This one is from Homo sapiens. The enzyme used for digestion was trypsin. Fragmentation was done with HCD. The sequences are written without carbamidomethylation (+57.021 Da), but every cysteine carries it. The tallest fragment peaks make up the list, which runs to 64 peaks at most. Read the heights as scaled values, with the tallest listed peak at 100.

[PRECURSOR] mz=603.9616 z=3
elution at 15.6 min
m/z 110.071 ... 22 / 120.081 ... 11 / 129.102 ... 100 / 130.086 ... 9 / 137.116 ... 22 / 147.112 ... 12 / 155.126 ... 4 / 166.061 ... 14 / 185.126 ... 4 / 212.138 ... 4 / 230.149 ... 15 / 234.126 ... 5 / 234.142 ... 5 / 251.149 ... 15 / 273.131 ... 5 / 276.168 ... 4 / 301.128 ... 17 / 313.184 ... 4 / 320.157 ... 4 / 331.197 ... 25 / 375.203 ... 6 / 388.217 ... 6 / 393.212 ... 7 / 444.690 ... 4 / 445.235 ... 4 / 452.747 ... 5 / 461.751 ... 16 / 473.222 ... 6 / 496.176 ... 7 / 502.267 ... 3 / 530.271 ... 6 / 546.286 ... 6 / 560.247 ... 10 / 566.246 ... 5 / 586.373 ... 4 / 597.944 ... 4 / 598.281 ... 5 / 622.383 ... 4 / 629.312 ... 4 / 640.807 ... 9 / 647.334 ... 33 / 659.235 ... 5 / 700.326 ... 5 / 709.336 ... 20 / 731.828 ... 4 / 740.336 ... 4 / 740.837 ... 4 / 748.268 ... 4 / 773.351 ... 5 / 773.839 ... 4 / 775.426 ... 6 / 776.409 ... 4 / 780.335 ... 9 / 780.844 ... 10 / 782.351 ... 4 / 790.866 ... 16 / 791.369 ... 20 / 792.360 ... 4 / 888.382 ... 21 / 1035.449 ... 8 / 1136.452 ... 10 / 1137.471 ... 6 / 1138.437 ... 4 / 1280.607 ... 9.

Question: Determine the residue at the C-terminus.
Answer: Lysine, symbol K.

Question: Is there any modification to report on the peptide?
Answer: Modifications to report: none.

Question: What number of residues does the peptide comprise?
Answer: Its length is 16 residues.

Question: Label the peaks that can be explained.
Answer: 147.112 y(1); 234.142 y(2); 331.197 y(3); 445.235 y(4); 546.286 y(5); 647.334 y(6); 775.426 y(7); 388.217 y(7)^2+; 461.751 y(8)^2+; 1280.607 y(12); 640.807 y(12)^2+; 709.336 y(13)^2+; 790.866 y(14)^2+; 230.149 b(2); 393.212 b(3); 530.271 b(4); 773.351 b(7); 888.382 b(8); 444.690 b(8)^2+; 1035.449 b(9); 129.102 y(1)-H2O; 130.086 y(1)-NH3; 313.184 y(3)-H2O; 452.747 y(8)-H2O^2+; 700.326 y(13)-H2O^2+; 782.351 y(14)-NH3^2+; 212.138 b(2)-H2O; 375.203 b(3)-H2O; 731.828 b(13)-NH3^2+; 598.281 prec-NH3^3+; 273.131 internal YH-CO; 276.168 internal FK; 301.128 internal YH; 110.071 imm. H; 120.081 imm. F; 791.369 y(14)^2+ iso1

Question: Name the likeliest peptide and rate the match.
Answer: TKYHGGEDFKTTNPSK
Assignment confidence: 99%

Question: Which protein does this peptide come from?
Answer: Claudin-10 (CLDN10, P78369), residues 205 to 220.

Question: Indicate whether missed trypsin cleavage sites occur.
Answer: Yes, 2: after K2 and K10.